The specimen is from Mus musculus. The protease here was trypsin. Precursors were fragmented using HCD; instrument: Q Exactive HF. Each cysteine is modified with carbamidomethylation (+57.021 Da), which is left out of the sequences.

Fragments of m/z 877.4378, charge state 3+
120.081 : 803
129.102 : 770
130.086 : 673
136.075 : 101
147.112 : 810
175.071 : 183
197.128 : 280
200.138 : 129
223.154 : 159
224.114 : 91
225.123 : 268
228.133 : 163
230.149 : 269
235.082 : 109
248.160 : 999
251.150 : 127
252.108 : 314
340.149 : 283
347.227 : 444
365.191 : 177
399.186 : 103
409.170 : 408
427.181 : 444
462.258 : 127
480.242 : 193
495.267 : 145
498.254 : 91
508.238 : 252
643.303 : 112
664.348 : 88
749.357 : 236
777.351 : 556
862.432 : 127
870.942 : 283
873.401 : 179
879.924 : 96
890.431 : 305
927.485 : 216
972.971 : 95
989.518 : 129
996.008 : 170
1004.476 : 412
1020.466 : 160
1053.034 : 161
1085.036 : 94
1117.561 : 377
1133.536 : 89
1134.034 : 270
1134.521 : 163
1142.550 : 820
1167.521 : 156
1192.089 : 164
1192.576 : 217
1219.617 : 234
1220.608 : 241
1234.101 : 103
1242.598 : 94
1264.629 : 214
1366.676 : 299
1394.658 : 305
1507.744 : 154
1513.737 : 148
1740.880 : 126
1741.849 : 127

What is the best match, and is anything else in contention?
1. [Gln->pyro-Glu]-QIDSVNHINLFFTELREEDVTK | 0.99

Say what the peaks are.
147.112  y1
248.160  y2
347.227  y3
462.258  y4
989.518  y8
495.267  y8^2+
1219.617  y10
1366.676  y11
1513.737  y12
1740.880  y14
870.942  y14^2+
927.485  y15^2+
996.008  y16^2+
1053.034  y17^2+
225.123  b2
340.149  b3
427.181  b4
777.351  b7
890.431  b8
1004.476  b9
1117.561  b10
1264.629  b11
1085.036  b18^2+
1142.550  b19^2+
1192.089  b20^2+
1242.598  b21^2+
129.102  y1-H2O
130.086  y1-NH3
230.149  y2-H2O
862.432  y14-NH3^2+
409.170  b4-H2O
508.238  b5-H2O
873.401  b8-NH3
1394.658  b12-NH3
1133.536  b19-H2O^2+
1134.034  b19-NH3^2+
1234.101  b21-NH3^2+
197.128  a2
399.186  a4
749.357  a7
200.138  internal IN-CO
223.154  internal HI-CO
224.114  internal NH-CO
228.133  internal IN
251.150  internal HI
252.108  internal NH
365.191  internal NHI
120.081  immonium F

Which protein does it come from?
Elongator complex protein 1 (Elp1, Q7TT37), residues 774 to 795.

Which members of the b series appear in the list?
b2, b3, b4, b7, b8, b9, b10, b11, b18, b19, b20 and b21.